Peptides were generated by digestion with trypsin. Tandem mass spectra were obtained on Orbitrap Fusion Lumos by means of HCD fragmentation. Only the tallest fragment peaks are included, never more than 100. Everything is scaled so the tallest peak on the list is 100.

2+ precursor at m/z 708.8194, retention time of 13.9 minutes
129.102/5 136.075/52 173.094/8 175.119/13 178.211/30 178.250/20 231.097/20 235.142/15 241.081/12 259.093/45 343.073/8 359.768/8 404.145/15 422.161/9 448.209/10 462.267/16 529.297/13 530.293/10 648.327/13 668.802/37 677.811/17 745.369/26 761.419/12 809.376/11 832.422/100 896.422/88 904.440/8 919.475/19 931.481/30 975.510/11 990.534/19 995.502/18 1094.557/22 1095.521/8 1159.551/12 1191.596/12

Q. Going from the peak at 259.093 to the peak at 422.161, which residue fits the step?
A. A difference of 163.068 is observed; it matches tyrosine (Y), residue mass 163.063.

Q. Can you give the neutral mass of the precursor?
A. 1415.624 Da, found by subtracting 1.00728 from the m/z and multiplying the difference by 2.

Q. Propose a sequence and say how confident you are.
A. EEYVSEM(ox)ASTVR
Confidence in the match: confident

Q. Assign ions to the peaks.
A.
832.422	y8-CH4SO
896.422	y8
136.075	Y immonium
259.093	b2
931.481	y9-CH4SO
231.097	a2
995.502	y9
462.267	y4
404.145	b3-H2O
175.119	y1
241.081	b2-H2O
809.376	y7
422.161	b3

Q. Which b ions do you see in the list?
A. b2 and b3.

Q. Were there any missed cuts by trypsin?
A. None.